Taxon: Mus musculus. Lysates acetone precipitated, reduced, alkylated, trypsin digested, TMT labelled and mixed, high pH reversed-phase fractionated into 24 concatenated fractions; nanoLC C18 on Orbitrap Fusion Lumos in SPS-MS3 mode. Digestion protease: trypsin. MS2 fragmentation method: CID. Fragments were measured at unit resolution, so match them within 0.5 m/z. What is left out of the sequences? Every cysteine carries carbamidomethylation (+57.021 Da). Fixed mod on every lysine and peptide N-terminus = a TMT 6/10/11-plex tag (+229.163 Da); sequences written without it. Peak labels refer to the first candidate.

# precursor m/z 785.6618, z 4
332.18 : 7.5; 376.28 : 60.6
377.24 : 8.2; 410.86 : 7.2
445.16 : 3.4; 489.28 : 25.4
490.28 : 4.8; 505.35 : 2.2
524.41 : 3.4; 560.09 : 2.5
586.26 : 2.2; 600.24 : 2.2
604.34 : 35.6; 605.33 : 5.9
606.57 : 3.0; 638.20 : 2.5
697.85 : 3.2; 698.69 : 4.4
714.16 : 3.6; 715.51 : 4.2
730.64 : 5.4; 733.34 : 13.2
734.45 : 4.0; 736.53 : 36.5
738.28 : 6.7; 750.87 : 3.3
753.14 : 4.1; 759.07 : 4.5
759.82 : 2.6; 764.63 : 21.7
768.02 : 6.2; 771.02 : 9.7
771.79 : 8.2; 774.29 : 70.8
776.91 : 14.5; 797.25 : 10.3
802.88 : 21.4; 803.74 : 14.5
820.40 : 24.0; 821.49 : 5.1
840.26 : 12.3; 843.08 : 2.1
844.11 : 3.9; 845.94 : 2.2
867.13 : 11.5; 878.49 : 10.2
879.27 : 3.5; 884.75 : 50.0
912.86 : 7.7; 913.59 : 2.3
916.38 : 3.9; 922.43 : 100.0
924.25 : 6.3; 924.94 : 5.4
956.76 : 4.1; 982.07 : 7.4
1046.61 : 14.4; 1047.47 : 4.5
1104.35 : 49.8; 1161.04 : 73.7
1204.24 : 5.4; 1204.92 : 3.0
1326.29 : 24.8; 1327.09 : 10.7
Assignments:
ion	m/z
y1	376.28
y2	489.28
y3	604.34
y4	733.34
y5	820.40
y5++	410.86
b3	600.24
b10++	867.13
b12++	982.07
b13++	1046.61
b14++	1104.35
b15++	1161.04
b16++	1204.24
y3-H2O	586.26
b18++ or y18-H2O++	1326.29
y1 isotope	377.24
y2 isotope	490.28
y3 isotope	605.33
y4 isotope	734.45
y5 isotope	821.49
Candidate sequences: {"QLENLEQQKYDDEDISEDIK": 0.99}
Molecular formula: C127[13C]12H222N29[15N]3O49
Explained intensity: 43%
Bonds covered: 10 of 19
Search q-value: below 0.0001
Protein match: V-type proton ATPase subunit H (Atp6v1h, Q8BVE3)
Residues: 317-336